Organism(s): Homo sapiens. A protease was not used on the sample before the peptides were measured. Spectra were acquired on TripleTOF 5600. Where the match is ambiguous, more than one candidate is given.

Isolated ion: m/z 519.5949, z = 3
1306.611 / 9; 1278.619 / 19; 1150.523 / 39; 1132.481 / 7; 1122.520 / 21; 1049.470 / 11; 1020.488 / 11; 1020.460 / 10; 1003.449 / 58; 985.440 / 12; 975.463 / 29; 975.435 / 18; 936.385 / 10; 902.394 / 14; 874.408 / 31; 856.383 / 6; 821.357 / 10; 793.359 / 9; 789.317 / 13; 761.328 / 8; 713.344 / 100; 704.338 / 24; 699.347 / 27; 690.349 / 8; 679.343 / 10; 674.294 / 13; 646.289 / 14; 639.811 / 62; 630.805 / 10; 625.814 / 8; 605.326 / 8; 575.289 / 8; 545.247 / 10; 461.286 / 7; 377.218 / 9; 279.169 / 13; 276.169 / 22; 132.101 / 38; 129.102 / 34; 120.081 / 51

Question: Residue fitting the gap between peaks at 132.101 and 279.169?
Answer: The gap equals 147.068 and corresponds to phenylalanine (F), which has a residue mass of 147.068.

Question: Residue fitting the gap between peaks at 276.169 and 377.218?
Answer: A difference of 101.049 is observed; it matches threonine (T), residue mass 101.048.

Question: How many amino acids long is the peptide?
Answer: The peptide has 12 residues.

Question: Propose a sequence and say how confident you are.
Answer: FKTLDSWRDEFL, 99%

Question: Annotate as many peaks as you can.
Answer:
132.101 y1
279.169 y2
679.343 y5
276.169 b2
377.218 b3
605.326 b5
575.289 b9^2
1278.619 b10
639.811 b10^2
713.344 b11^2
1049.470 y8-H2O
630.805 b10-H2O^2
704.338 b11-H2O^2
545.247 internal DSWR
120.081 immonium F